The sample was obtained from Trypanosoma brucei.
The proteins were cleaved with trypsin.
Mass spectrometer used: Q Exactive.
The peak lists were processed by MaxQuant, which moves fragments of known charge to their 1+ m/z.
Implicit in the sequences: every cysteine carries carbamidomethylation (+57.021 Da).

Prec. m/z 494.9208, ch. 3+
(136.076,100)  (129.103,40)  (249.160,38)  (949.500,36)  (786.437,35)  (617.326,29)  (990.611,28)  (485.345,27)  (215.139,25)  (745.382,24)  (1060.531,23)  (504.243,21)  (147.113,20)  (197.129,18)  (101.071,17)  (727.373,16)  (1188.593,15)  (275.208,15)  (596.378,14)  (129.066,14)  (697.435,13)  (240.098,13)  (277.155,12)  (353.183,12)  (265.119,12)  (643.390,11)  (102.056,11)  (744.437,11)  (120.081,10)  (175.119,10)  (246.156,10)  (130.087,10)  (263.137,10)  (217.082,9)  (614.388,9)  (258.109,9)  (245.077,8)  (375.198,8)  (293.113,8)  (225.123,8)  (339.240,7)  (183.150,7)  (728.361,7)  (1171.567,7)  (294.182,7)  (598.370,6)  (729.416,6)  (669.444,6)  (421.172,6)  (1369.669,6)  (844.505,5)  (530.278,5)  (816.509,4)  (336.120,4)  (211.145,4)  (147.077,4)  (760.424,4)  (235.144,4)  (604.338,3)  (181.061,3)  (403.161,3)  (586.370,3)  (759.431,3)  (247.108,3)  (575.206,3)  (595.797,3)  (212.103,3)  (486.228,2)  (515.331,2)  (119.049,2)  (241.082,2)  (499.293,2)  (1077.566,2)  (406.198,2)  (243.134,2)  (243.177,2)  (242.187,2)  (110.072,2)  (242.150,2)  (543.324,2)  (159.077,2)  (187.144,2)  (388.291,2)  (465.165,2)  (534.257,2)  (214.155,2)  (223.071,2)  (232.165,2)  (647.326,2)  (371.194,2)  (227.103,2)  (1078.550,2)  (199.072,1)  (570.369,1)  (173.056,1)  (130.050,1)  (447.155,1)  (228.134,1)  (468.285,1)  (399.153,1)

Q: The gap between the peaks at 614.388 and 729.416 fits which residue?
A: Delta = 115.028; match: aspartate (D) (residue mass 115.027).

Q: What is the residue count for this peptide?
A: 12 residues.

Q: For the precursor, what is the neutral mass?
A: The m/z less the proton mass (1.00728), all multiplied by 3, is 1481.741 Da.

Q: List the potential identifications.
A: LYEQYGDEPIKK
Certainty: almost certain

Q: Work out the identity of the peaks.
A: immonium Q at 101.07 | immonium E at 102.06 | y1-H2O at 129.10 | y1-NH3 at 130.09 | immonium Y at 136.08 | y1 at 147.11 | int(GD) at 173.06 | int(PI-CO) at 183.15 | int(PI) at 211.15 | int(DE-CO) at 217.08 | int(EP) at 227.10 | int(EQ-H2O) at 240.10 | int(IK) at 242.19 | y4++ at 243.18 | int(DE) at 245.08 | a2 at 249.16 | int(EQ) at 258.11 | int(YE-CO) at 265.12 | y2 at 275.21 | b2 at 277.16 | int(YE) at 293.11 | int(YGD) at 336.12 | int(PIK) at 339.24 | y3 at 388.29 | int(GDEP) at 399.15 | int(YEQ-H2O) at 403.16 | b3 at 406.20 | int(YEQ) at 421.17 | int(YGDE) at 465.17 | int(EPIK) at 468.29 | y4 at 485.35 | y9-H2O++ at 530.28 | b4 at 534.26 | y5-H2O at 596.38 | y5 at 614.39 | y6 at 729.42 | y7 at 786.44 | y8 at 949.50 | y9-NH3 at 1060.53 | y9 at 1077.57 | y10-H2O at 1188.59 | y11 at 1369.67

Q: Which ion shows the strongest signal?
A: m/z 136.076 is due to immonium Y, that is, the immonium ion of tyrosine.

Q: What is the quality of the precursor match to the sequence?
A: Calculated m/z 494.9207 implies an error of +0.2 ppm.

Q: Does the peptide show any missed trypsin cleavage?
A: Missed after K11; count 1.